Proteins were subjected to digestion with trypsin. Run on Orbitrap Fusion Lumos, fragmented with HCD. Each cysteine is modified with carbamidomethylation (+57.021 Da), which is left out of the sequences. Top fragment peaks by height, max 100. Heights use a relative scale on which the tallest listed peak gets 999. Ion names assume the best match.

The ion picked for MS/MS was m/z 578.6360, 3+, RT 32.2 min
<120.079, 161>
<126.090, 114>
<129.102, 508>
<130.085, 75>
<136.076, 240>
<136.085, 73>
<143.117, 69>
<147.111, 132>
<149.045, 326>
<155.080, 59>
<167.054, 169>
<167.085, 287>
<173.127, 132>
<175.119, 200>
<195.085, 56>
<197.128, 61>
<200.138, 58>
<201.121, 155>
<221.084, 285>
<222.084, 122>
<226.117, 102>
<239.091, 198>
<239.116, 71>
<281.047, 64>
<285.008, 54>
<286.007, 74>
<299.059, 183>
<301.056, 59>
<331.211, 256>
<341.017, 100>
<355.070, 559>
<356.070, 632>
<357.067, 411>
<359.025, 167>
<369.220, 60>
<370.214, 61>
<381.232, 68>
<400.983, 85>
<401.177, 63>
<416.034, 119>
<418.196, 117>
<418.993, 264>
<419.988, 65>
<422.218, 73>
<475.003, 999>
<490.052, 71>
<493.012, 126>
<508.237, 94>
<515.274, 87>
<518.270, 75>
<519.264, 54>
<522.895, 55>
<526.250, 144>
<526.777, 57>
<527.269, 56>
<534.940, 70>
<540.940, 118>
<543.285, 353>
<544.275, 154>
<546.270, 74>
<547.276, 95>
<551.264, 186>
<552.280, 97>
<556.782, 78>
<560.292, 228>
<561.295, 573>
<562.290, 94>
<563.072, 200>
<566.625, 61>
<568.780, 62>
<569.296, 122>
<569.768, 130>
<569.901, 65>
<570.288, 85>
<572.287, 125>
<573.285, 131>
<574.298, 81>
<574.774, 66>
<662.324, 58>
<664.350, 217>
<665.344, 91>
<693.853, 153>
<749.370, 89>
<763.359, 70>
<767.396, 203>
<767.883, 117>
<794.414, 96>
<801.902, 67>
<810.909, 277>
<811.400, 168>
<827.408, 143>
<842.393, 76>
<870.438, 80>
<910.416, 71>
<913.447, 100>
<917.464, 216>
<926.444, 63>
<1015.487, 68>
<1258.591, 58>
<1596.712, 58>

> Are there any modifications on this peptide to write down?
Negative.

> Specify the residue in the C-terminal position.
Lysine (K).

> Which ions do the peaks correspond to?
147.11: y1
422.22: y4
551.26: y5
664.35: y6
827.41: y7
1015.49: y9
508.24: y9 2+
572.29: y10 2+
1258.59: y11
693.85: y12 2+
767.40: y13 2+
810.91: y14 2+
540.94: y14 3+
201.12: b2
794.41: b14 2+
129.10: y1-H2O
130.09: y1-NH3
801.90: y14-H2O 2+
574.30: b5-NH3
526.78: b9-H2O 2+
527.27: b9-NH3 2+
173.13: a2
120.08: imm. F
136.08: imm. Y

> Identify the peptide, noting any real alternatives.
1. LSFKDKSTYIESSTK	99%